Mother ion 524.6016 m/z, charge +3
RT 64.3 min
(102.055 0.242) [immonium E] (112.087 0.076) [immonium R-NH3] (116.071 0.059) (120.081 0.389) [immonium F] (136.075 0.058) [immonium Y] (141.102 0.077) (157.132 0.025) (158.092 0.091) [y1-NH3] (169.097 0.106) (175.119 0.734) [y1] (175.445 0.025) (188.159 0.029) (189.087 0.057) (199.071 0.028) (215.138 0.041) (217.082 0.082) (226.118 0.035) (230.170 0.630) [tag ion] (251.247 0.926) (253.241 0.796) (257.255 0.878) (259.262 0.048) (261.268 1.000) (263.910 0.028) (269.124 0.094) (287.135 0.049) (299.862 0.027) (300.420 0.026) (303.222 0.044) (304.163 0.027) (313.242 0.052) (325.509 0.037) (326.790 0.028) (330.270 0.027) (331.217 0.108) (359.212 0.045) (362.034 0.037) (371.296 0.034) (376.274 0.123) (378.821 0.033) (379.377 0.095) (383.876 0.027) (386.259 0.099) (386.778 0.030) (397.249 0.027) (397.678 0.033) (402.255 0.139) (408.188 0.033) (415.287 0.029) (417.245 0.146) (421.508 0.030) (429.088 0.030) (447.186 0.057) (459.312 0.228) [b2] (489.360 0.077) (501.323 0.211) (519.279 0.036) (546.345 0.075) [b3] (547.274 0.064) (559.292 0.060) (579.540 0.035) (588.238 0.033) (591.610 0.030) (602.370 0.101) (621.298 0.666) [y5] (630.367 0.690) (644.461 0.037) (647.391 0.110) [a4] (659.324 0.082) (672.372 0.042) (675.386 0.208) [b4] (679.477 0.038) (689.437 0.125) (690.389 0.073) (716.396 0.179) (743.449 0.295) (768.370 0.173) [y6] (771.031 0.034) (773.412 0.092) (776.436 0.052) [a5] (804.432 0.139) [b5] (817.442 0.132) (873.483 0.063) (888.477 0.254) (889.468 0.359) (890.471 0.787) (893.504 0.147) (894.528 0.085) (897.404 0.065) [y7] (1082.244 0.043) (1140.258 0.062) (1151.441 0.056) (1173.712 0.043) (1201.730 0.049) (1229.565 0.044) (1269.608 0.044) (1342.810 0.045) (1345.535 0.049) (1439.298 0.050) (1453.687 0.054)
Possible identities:
1. TK[TMT6plex]SEEFPAYDR - 99%
Theoretical neutral mass: 1570.7830 Da
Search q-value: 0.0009
Protein match: Microtubule-associated protein Jupiter (MGAL_10B036561, A0A8B6CE16)
Species: Mytilus galloprovincialis
Precursor neutral mass: 1570.783 Da
Stretches of unproven order: T1-K2, P7-D10

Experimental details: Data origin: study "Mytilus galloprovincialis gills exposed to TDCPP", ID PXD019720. Sample organism: Mytilus galloprovincialis. Experimental condition: run type: fraction series; material: gills; mixed conditions: control, solvent control (acetone) and TDCPP 10 µg/L at 7 and 28 days; extract: high pH reversed-phase peptide fraction; fraction: fraction 1. The digestion used trypsin. The mass spectrometer was LTQ Orbitrap Elite.